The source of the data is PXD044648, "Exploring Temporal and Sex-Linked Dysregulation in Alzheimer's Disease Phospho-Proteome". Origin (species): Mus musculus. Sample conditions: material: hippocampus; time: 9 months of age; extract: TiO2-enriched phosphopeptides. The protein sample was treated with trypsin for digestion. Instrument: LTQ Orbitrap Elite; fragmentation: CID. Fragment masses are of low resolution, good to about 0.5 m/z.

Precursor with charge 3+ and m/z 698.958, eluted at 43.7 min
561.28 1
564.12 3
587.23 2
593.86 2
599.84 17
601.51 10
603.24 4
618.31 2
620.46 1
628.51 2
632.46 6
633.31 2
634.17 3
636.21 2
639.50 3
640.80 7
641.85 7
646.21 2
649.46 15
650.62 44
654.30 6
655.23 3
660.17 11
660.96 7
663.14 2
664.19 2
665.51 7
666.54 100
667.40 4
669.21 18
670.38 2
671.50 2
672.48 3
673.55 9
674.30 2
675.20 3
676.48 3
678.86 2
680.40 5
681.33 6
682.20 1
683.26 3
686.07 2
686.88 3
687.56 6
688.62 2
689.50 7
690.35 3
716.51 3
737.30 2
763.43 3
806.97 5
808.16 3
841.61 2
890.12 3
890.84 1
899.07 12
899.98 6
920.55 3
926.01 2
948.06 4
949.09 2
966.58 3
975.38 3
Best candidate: AEDS[+79.9663]SEGHEEEVLGGRGEK, fairly confident, 85% / AEDSS[+79.9663]EGHEEEVLGGRGEK, doubtful, 10%
Chemical formula: C80H128N25O39P | Backbone bonds with an ion: 3 of 18 | Taxon: Mus musculus | Measured neutral mass: 2093.852 Da
Fragment annotation for the first candidate: 599.84 [y17-H3PO4+++] | 603.24 [y6] | 650.62 [b18+++] | 666.54 [precursor-H3PO4+++] | 716.51 [y7] | 899.07 [y17-H3PO4++]